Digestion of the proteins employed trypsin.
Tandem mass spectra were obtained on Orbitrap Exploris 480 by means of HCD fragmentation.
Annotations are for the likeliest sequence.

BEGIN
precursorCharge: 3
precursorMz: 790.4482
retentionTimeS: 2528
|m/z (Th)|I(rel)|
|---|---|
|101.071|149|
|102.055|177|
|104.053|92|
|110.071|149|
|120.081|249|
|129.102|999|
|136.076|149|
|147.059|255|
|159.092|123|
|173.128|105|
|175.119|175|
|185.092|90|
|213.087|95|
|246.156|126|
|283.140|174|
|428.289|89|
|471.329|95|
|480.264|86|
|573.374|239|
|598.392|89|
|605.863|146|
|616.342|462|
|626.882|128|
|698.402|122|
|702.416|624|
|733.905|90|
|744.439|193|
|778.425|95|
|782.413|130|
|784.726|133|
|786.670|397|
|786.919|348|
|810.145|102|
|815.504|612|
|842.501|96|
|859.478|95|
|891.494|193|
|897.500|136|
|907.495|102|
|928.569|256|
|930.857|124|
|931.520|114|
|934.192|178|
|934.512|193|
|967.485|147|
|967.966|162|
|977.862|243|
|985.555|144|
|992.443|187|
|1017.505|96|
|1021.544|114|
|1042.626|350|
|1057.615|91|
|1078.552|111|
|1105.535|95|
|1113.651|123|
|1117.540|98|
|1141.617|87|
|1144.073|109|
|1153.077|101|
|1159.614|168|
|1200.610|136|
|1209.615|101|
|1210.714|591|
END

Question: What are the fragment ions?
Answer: 175.119 is y1, 573.374 is y5, 702.416 is y6, 815.504 is y7, 1042.626 is y9, 1113.651 is y10, 1210.714 is y11, 605.863 is y11^2+, 428.289 is b4, 598.392 is b6, 985.555 is b11, 1159.614 is b12, 934.512 is b19^2+, 1141.617 is b12-H2O, 173.128 is a2, 283.140 is internal-PAN, 102.055 is Imm-E

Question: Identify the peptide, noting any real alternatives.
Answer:
1. SLKVGITAGASC[Propionamide]PANLIEATILR [0.90]

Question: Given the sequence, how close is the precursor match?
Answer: The error is +3.4 ppm, given a calculated m/z of 790.4455.